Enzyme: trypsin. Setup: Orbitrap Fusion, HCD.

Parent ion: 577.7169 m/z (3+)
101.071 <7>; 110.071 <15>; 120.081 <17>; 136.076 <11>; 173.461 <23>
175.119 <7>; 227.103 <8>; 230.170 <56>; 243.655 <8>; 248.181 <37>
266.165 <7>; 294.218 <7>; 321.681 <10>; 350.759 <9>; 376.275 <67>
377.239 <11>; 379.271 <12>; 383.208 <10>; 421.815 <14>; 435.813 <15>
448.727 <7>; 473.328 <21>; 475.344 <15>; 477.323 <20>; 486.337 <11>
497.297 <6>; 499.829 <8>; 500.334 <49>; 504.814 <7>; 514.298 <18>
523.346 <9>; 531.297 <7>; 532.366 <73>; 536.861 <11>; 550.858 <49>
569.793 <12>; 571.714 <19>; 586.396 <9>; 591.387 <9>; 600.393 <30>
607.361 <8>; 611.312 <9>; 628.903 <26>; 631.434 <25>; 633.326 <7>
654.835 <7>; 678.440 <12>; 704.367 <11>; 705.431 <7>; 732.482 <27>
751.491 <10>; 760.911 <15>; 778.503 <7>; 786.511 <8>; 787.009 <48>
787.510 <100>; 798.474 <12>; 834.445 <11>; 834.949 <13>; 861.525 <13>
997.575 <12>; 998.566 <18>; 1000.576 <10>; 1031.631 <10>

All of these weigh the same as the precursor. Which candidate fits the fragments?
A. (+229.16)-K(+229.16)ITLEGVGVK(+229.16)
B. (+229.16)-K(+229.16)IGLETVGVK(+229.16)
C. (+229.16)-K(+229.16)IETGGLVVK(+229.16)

(+229.16)-K(+229.16)IGLETVGVK(+229.16), candidate B. The number of matched b and y ions is 11 for A, 16 for B and 7 for C.

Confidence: almost certain
Marked peaks: [(230.170, "cleaved tag"), (294.218, "b1++"), (350.759, "b2++"), (376.275, "y1+"), (379.271, "b3++"), (435.813, "b4++"), (475.344, "y2+"), (500.334, "b5++"), (532.366, "y3+"), (550.858, "b6++"), (571.714, "p-H2O+++"), (591.387, "b7-H2O++"), (600.393, "b7++"), (628.903, "b8++"), (631.434, "y4+"), (678.440, "b9++"), (732.482, "y5+"), (861.525, "y6+"), (1031.631, "y8+")]